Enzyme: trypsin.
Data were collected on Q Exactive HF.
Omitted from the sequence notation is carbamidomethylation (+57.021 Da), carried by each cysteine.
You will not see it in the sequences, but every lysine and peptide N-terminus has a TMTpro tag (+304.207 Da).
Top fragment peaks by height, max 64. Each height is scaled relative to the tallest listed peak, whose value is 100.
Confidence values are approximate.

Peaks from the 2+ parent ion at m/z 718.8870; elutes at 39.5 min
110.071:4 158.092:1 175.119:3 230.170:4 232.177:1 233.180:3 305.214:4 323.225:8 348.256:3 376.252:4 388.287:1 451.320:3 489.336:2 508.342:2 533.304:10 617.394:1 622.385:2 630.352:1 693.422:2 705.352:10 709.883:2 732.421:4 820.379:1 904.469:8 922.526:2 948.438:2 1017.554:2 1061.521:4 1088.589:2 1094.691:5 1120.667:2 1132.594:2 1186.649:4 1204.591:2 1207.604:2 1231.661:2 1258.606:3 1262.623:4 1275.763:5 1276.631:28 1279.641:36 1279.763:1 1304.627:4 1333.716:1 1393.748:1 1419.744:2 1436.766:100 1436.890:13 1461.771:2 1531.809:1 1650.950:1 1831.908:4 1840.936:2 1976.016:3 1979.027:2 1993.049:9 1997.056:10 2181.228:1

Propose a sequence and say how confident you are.
* ALQDGDLASSR (0.99)

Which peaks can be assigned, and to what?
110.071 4 ?
158.092 1 y1-NH3
175.119 3 y1
230.170 4 ?
232.177 1 ?
233.180 3 ?
305.214 4 cleaved tag
323.225 8 ?
348.256 3 a1
376.252 4 b1
388.287 1 ?
451.320 3 ?
489.336 2 b2
508.342 2 ?
533.304 10 y5
617.394 1 b3
622.385 2 ?
630.352 1 ?
693.422 2 ?
705.352 10 y7
709.883 2 p-H2O²⁺
732.421 4 b4
820.379 1 y8
904.469 8 b6
922.526 2 ?
948.438 2 y9
1017.554 2 b7
1061.521 4 y10
1088.589 2 b8
1094.691 5 ?
1120.667 2 ?
1132.594 2 ?
1186.649 4 ?
1204.591 2 ?
1207.604 2 ?
1231.661 2 ?
1258.606 3 ?
1262.623 4 ?
1275.763 5 ?
1276.631 28 ?
1279.641 36 ?
1279.763 1 ?
1304.627 4 ?
1333.716 1 ?
1393.748 1 ?
1419.744 2 ?
1436.766 100 p
1436.890 13 ?
1461.771 2 ?
1531.809 1 ?
1650.950 1 ?
1831.908 4 ?
1840.936 2 ?
1976.016 3 ?
1979.027 2 ?
1993.049 9 ?
1997.056 10 ?
2181.228 1 ?

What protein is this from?
Exocyst complex component 1 (Exoc1, A0A8I5ZLJ5), residues 296 to 306; the same sequence is also encoded elsewhere (other genes: 1).

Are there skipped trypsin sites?
The peptide contains none.

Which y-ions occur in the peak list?
y1, y5, y7, y8, y9 and y10.